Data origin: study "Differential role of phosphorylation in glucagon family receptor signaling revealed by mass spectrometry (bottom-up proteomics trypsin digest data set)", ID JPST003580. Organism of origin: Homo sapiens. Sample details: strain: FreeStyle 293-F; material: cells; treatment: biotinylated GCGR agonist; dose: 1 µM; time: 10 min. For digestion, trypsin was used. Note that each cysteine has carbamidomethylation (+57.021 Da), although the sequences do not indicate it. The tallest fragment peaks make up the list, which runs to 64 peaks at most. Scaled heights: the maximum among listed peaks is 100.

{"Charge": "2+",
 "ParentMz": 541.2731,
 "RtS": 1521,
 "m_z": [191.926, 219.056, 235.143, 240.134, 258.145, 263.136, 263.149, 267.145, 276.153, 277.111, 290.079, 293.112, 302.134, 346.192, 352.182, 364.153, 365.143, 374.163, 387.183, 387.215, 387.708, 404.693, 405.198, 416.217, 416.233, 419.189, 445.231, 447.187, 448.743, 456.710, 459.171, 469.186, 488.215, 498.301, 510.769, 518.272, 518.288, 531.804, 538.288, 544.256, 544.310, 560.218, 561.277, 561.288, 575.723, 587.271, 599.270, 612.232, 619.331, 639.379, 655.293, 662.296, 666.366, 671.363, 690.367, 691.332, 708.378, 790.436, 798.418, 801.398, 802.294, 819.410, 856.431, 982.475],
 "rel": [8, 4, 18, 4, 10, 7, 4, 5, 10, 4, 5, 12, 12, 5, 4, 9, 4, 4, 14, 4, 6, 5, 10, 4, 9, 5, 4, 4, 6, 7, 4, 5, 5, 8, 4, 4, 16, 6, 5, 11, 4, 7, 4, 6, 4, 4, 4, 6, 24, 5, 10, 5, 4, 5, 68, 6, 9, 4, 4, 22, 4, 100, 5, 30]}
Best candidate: VYEATIEEK
ID confidence: very high
Chemical formula: C48H76N10O18
Calculated mass: 1080.5339 Da
Precursor mass error: -2.1 ppm
Backbone bonds with an ion: 7 of 8
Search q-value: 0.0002
Source protein: Probable helicase with zinc finger domain (HELZ, P42694)
Position in protein: 554-562
Taxon: Homo sapiens
Order taken from the database: E8-K9
Assigned peaks: 276.153 = y2+ | 405.198 = y3+ | 518.288 = y4+ | 619.331 = y5+ | 690.367 = y6+ | 819.410 = y7+ | 982.475 = y8+ | 263.136 = b2+ | 258.145 = y2-H2O+ | 387.183 = y3-H2O+ | 801.398 = y7-H2O+ | 235.143 = a2+ | 293.112 = internal YE | 302.134 = internal EAT | 364.153 = internal YEA